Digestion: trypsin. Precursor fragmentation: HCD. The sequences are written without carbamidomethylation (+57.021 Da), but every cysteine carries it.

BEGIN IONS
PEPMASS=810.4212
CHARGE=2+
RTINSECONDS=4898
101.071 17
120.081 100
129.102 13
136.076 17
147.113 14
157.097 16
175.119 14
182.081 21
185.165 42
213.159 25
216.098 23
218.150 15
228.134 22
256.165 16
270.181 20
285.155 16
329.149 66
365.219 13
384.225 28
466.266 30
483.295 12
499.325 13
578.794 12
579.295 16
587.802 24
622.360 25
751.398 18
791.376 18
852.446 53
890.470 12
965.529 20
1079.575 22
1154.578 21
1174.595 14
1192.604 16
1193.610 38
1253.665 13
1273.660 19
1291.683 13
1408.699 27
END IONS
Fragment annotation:
y1 +Y 182.081
y2 +F 329.149
b2 +VG 157.097
b3 +V 256.165
b4 +Q 384.225
b5 +V 483.295
b12 1192.604
b13 +V 1291.683
b5-17 466.266
b12-18 1174.595
b12-18^2 587.802
b13-18 1273.660
a2 129.102
int. NT 216.098
int. VQ 228.134
int. GVQ 285.155
immonium Q 101.071
immonium F 120.081
immonium Y 136.076
Best match: VGVQVAAQHNTSVFY
Reliability: good
Other possibilities: none close
Modified residues: none; Molecular formula: C73H110N20O22; Termini: one end was not made by the enzyme; Residues whose order the peaks leave open: V1-G2, A6-S12